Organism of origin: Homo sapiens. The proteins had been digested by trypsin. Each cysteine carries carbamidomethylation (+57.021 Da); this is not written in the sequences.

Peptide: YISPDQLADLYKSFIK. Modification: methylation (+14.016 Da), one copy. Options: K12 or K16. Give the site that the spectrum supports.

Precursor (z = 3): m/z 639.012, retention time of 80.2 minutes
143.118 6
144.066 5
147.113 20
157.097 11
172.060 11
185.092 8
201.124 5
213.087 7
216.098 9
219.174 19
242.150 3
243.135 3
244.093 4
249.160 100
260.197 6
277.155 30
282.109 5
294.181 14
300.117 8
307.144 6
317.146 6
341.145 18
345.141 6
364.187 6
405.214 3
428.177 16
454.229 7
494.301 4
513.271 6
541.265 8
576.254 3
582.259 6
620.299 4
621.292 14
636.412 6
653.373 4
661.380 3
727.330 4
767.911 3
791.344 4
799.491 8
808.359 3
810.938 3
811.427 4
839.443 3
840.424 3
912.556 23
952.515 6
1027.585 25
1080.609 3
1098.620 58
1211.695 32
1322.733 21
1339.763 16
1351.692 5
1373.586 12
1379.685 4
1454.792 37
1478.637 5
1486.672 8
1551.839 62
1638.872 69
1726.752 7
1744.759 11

Modified at K12: YISPDQLADLYK(+14.02)SFIK. With the modification on K12 there is a fit to y1 at 147.113, y2 at 260.197 and y4 at 494.301; with it on K16 there is not.

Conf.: 90%
Interpreted peaks: y1 +K 147.113, y2 +I 260.197, y4 +SF 494.301, y5 +K(+14.02) 636.412, y7 +LY 912.556, y8 +D 1027.585, y9 +A 1098.620, y10 +L 1211.695, y11 +Q 1339.763, y12 +D 1454.792, y13 +P 1551.839, y14 +S 1638.872, b2 +YI 277.155, b3 +S 364.187, y9-H2O 1080.609, y11-NH3 1322.733, y11-H2O^2+ 661.380, y13-NH3^2+ 767.911, y14-H2O^2+ 810.938, y14-NH3^2+ 811.427, a2 249.160, int(SP-CO) 157.097, int(SP) 185.092, int(IS) 201.124, int(PD) 213.087, int(DQ-CO) 216.098, int(QL) 242.150, int(DQ) 244.093, int(SPD-H2O) 282.109, int(SPD) 300.117, int(PDQ) 341.145, int(SPDQ) 428.177, int(PDQL) 454.229